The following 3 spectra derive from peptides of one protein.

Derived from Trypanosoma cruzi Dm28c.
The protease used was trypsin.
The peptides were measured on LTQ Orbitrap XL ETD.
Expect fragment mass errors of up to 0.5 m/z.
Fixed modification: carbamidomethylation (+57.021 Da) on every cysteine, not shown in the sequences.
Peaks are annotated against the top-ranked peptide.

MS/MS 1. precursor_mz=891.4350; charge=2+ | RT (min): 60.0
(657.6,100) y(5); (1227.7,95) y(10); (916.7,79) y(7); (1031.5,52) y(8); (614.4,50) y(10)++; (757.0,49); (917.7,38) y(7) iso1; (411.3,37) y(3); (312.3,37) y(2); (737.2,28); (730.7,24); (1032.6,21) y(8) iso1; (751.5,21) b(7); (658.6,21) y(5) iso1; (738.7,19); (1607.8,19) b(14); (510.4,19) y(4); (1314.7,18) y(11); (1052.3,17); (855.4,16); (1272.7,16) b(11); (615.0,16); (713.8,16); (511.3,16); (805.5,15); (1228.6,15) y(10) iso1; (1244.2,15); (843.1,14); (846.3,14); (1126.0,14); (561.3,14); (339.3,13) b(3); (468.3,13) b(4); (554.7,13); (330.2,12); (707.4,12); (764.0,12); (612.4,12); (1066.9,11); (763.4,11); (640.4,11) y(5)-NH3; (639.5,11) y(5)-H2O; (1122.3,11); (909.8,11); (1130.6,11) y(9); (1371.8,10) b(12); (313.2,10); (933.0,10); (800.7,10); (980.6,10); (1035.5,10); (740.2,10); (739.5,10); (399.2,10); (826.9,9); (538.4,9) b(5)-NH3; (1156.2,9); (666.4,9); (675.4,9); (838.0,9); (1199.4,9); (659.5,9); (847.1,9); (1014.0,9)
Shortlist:
- [-17.0265]-QNLESPVDCVFVVHR: very high, 99%

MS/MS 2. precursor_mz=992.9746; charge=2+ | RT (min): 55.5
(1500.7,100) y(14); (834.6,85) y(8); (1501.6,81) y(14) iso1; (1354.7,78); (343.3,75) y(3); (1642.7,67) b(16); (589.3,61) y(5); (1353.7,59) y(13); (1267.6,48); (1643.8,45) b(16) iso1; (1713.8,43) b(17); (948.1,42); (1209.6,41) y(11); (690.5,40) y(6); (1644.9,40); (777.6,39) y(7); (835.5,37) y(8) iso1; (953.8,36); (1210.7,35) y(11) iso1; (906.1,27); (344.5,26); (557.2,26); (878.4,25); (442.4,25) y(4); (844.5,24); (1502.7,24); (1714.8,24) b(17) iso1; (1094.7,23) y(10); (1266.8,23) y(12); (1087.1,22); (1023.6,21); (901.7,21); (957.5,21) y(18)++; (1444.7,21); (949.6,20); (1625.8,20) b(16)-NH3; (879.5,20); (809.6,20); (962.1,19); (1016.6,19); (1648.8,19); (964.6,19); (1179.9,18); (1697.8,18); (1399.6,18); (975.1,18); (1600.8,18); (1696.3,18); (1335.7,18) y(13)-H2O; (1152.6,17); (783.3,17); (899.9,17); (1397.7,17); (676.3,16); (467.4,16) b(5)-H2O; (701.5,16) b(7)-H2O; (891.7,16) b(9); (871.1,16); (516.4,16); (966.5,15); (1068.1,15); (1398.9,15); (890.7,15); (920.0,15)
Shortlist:
- AQVSVFSGDMEGSTFVAPR: very high, 99%

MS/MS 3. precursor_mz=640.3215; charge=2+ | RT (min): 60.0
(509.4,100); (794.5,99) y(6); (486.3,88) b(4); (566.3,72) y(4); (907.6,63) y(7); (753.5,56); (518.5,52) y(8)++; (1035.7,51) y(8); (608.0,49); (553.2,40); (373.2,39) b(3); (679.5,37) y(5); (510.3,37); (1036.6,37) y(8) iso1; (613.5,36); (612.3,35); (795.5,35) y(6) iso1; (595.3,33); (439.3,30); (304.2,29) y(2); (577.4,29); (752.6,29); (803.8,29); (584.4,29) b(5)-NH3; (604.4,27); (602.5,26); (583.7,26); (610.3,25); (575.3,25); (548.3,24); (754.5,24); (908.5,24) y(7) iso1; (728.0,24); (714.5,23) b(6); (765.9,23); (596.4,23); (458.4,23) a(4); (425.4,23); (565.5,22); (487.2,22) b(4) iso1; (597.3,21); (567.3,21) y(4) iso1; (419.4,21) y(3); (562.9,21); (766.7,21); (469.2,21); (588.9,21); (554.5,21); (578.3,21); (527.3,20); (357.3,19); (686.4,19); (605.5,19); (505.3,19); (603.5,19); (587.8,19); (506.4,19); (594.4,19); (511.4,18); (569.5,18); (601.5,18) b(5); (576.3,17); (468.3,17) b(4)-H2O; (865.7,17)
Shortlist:
- IMQLDIFDER: very high, 99%

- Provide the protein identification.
  C2 domain-containing protein (TCDM_06709, V5BG00).

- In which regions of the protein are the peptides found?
  IMQLDIFDER (69-78), QNLESPVDCVFVVHR (270-284), AQVSVFSGDMEGSTFVAPR (476-494).

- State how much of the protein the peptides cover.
  The covered part amounts to 44 of 935 residues (5%).